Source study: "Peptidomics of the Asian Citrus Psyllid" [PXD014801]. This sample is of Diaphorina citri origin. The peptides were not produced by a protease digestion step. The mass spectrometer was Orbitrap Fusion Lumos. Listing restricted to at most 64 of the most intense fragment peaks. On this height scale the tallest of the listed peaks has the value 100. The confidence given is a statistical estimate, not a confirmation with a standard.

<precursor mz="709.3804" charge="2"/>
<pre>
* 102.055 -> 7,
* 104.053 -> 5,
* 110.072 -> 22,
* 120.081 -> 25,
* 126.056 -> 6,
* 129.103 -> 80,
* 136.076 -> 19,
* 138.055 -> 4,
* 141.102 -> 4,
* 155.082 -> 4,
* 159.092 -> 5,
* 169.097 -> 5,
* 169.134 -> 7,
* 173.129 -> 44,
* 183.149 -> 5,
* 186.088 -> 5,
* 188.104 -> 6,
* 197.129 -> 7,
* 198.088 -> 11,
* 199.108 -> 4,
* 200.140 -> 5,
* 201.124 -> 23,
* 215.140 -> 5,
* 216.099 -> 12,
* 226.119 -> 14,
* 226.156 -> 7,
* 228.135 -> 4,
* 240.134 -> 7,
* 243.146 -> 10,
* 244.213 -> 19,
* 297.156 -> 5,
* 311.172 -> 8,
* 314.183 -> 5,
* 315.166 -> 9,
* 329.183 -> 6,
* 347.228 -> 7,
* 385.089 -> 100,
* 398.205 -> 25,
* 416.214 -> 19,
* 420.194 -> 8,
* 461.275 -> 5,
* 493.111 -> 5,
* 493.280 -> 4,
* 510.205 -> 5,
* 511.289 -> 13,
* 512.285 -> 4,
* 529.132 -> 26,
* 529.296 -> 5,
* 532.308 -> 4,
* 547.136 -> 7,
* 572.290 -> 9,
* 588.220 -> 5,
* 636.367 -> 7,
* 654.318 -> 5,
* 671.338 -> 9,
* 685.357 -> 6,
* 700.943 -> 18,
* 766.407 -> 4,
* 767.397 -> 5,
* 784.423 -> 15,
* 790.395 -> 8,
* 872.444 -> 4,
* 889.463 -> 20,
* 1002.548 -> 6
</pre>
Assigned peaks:
347.228: y3
461.275: y4
532.308: y5
790.395: y7
889.463: y8
1002.548: y9
201.124: b2
315.166: b3
416.214: b4
529.296: b5
872.444: y8-NH3
297.156: b3-H2O
398.205: b4-H2O
511.289: b5-H2O
173.129: a2
311.172: internal LNT-H2O
314.183: internal ANK
329.183: internal LNT
102.055: E immonium
Candidates, best first:
1) SLNTIVEEANKLS (prob. 99%)
Intensity explained: 29%
Bonds covered: 8 of 12
Measured neutral mass: 1416.746 Da
Stretches of unproven order: S1-L2, K11-S13